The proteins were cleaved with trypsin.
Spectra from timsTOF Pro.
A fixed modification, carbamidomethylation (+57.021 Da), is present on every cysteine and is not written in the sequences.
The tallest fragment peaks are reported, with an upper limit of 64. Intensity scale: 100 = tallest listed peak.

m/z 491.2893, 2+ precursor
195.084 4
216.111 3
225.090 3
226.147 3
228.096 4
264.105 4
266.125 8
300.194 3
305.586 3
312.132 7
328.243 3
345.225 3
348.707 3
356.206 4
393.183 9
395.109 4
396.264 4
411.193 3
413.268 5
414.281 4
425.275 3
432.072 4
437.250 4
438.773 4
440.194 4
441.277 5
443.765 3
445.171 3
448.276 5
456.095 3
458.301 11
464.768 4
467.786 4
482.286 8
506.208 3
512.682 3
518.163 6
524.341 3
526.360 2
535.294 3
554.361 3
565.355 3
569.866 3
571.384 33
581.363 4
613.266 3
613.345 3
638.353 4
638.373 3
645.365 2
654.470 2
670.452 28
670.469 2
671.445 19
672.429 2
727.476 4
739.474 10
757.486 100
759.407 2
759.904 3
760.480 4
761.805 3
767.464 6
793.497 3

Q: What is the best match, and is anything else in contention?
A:
1) SHSVILLGR (confidence 99%)

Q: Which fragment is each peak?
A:
m/z 345.225: y3
m/z 458.301: y4
m/z 571.384: y5
m/z 670.469: y6
m/z 757.486: y7
m/z 312.132: b3
m/z 411.193: b4
m/z 441.277: y4-NH3
m/z 554.361: y5-NH3
m/z 739.474: y7-H2O
m/z 438.773: y8-H2O²⁺
m/z 393.183: b4-H2O
m/z 482.286: prec-H2O²⁺

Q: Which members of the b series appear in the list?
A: b3 and b4.